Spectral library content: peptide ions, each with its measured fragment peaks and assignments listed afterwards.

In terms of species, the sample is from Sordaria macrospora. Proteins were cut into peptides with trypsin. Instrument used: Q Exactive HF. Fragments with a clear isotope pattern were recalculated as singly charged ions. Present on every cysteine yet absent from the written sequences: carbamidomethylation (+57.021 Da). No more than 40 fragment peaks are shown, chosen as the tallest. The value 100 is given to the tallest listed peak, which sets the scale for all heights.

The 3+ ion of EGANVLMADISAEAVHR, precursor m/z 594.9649
productMz = 129.102 | I = 9
productMz = 130.087 | I = 8
productMz = 136.076 | I = 100
productMz = 147.113 | I = 9
productMz = 159.078 | I = 9 | assignment = a2
productMz = 159.092 | I = 22
productMz = 169.061 | I = 23 | assignment = b2-H2O
productMz = 169.134 | I = 44
productMz = 175.119 | I = 58 | assignment = y1
productMz = 186.088 | I = 32
productMz = 186.124 | I = 11
productMz = 187.072 | I = 22 | assignment = b2
productMz = 201.124 | I = 33
productMz = 203.086 | I = 16
productMz = 212.104 | I = 9
productMz = 217.136 | I = 69
productMz = 245.131 | I = 46
productMz = 256.144 | I = 9
productMz = 265.119 | I = 23
productMz = 284.141 | I = 10
productMz = 309.119 | I = 26
productMz = 312.179 | I = 12 | assignment = y2
productMz = 318.111 | I = 30 | assignment = MAD internal
productMz = 326.143 | I = 8
productMz = 327.131 | I = 9
productMz = 354.141 | I = 38 | assignment = b4-H2O
productMz = 408.189 | I = 24
productMz = 411.247 | I = 9 | assignment = y3
productMz = 431.202 | I = 9
productMz = 453.209 | I = 33 | assignment = b5-H2O
productMz = 482.284 | I = 29 | assignment = y4
productMz = 611.329 | I = 11 | assignment = y5
productMz = 682.363 | I = 22 | assignment = y6
productMz = 769.394 | I = 80 | assignment = y7
productMz = 792.400 | I = 31
productMz = 846.416 | I = 9
productMz = 882.478 | I = 17 | assignment = y8
productMz = 945.475 | I = 8
productMz = 1068.546 | I = 17 | assignment = y10
productMz = 1575.111 | I = 9
Assignment confidence: 99%

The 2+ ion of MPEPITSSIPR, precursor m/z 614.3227
productMz = 86.097 | I = 65 | assignment = imm(L/I)
productMz = 101.072 | I = 7
productMz = 102.056 | I = 21 | assignment = imm(E)
productMz = 104.054 | I = 42 | assignment = imm(M)
productMz = 110.072 | I = 13
productMz = 120.082 | I = 18
productMz = 129.103 | I = 15
productMz = 130.087 | I = 4
productMz = 136.076 | I = 15
productMz = 143.118 | I = 3
productMz = 147.113 | I = 11
productMz = 156.078 | I = 10
productMz = 157.134 | I = 3
productMz = 166.061 | I = 8
productMz = 175.120 | I = 16 | assignment = y1
productMz = 181.098 | I = 13
productMz = 183.150 | I = 27 | assignment = PI-CO internal
productMz = 185.165 | I = 9
productMz = 199.108 | I = 22 | assignment = PE-CO internal
productMz = 199.180 | I = 15
productMz = 201.106 | I = 16 | assignment = a2
productMz = 201.125 | I = 10 | assignment = SI internal
productMz = 211.144 | I = 15 | assignment = PI internal
productMz = 215.140 | I = 7 | assignment = IT internal
productMz = 227.102 | I = 30 | assignment = PE internal
productMz = 227.177 | I = 12
productMz = 229.100 | I = 14 | assignment = b2
productMz = 244.167 | I = 10
productMz = 272.173 | I = 15 | assignment = y2
productMz = 294.180 | I = 4 | assignment = PIT-H2O internal
productMz = 310.140 | I = 4
productMz = 312.192 | I = 3 | assignment = PIT internal
productMz = 358.144 | I = 47 | assignment = b3
productMz = 559.322 | I = 11 | assignment = y5
productMz = 660.369 | I = 40 | assignment = y6
productMz = 773.452 | I = 9 | assignment = y7
productMz = 787.411 | I = 5
productMz = 870.507 | I = 100 | assignment = y8
productMz = 981.537 | I = 3 | assignment = y9-H2O
productMz = 999.547 | I = 20 | assignment = y9
Assignment confidence: 99%